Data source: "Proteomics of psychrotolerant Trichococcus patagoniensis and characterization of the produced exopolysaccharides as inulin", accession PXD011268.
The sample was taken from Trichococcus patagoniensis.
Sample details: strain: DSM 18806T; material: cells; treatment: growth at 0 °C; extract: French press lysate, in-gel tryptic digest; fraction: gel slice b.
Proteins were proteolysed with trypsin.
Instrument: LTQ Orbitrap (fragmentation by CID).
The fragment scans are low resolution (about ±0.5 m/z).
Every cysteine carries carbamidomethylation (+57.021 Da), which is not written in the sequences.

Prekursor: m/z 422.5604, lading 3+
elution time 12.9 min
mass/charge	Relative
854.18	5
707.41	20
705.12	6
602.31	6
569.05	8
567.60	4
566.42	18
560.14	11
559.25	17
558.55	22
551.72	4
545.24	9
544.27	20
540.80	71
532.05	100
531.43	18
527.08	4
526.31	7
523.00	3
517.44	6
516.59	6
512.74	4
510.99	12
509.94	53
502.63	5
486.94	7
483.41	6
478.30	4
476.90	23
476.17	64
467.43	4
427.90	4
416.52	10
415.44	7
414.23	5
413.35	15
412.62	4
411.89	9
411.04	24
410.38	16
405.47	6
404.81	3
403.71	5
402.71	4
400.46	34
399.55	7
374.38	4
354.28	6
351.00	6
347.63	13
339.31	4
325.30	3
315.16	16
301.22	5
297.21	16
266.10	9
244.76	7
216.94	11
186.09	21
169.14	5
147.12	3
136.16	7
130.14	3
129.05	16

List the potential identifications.
1. GKEPFYSRPGK (0.99)

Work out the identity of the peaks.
{"532.05": "b(9)++", "540.80": "y(9)++", "476.17": "y(8)++", "186.09": "b(2)", "544.27": "y(5)", "707.41": "y(6)", "559.25": "b(5)", "315.16": "b(3)", "297.21": "b(3)-H2O", "129.05": "y(1)-H2O", "416.52": "precursor-H2O+++", "545.24": "y(5) 13C", "526.31": "y(5)-H2O", "136.16": "Imm-Y", "354.28": "y(6)++", "483.41": "b(8)++", "169.14": "b(2)-NH3", "301.22": "y(3)", "427.90": "y(7)++", "147.12": "y(1)"}

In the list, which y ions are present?
y1, y3, y5, y6, y7, y8 and y9.